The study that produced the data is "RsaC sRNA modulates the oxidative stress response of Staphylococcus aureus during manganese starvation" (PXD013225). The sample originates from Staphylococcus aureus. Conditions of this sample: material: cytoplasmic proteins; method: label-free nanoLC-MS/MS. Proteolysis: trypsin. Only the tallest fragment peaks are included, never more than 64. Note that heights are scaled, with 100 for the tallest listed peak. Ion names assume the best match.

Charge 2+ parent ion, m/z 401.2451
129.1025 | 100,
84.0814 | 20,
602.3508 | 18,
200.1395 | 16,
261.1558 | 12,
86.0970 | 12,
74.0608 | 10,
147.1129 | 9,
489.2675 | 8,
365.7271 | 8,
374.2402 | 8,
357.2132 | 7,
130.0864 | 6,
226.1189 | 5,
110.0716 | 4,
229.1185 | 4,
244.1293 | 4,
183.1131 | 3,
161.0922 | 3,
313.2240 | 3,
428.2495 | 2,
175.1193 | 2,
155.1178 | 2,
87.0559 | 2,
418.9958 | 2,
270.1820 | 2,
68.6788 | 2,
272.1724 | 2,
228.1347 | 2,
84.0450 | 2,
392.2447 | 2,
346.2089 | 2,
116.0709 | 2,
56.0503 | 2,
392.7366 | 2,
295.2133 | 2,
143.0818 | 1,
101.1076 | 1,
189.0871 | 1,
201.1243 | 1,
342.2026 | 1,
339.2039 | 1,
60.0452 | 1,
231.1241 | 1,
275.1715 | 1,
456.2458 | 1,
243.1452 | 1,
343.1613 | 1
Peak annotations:
* 147.1129 = y1
* 261.1558 = y2
* 374.2402 = y3
* 489.2675 = y4
* 602.3508 = y5
* 365.7271 = y6++
* 200.1395 = b2
* 313.2240 = b3
* 428.2495 = b4
* 129.1025 = y1-H2O
* 130.0864 = y1-NH3
* 243.1452 = y2-H2O
* 244.1293 = y2-NH3
* 357.2132 = y3-NH3
* 183.1131 = b2-NH3
* 295.2133 = b3-H2O
* 392.2447 = precursor-H2O++
* 392.7366 = precursor-NH3++
* 342.2026 = internal IDI
* 343.1613 = internal DIN
* 456.2458 = internal IDIN
* 84.0814 = immonium K-NH3
* 86.0970 = immonium L/I
* 87.0559 = immonium N
* 101.1076 = immonium K
Assignment: AKIDINK
Posterior probability: 0.99
Monoisotopic mass: 800.4756 Da
Precursor mass error: +0.1 ppm
Share of listed intensity explained: 81%
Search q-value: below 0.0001
From protein: Formate--tetrahydrofolate ligase (fhs, Q99TD2)
Protein positions: 40-46
Order not fixed by the main ion series: none